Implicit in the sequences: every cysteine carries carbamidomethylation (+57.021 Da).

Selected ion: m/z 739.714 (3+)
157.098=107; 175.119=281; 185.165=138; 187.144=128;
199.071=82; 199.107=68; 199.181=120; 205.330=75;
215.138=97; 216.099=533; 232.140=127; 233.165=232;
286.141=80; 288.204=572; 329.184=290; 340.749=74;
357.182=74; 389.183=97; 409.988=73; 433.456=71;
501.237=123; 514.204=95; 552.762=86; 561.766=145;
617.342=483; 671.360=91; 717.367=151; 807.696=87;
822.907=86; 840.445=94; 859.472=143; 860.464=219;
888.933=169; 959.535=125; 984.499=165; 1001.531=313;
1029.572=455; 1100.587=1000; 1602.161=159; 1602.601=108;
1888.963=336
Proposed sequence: SQLLENVFADPKGFGIGPDGR
Estimated confidence: 90%
PTMs: none
Molecular formula: C99H153N27O31
Explained intensity: 44%
Neutral mass: 2216.120 Da
Assignments: {"y1": 175.119, "b2-NH3": 199.071, "b2": 216.099, "y2": 232.140, "b3": 329.184, "y5": 501.237, "y7": 671.360, "y14²⁺": 717.367, "b9-H2O": 984.499, "y19²⁺": 1001.531, "y11": 1100.587, "y18": 1888.963}

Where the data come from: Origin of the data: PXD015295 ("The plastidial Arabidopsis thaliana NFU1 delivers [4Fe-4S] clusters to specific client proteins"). The material is from Arabidopsis thaliana. Conditions of this sample: material: seedlings; time: 14 days; extract: anti-GFP co-immunoprecipitate. Digested with trypsin. Acquired on Q Exactive. Peaks come from MaxQuant's processed lists, in which most multiply charged fragments are given as 1+.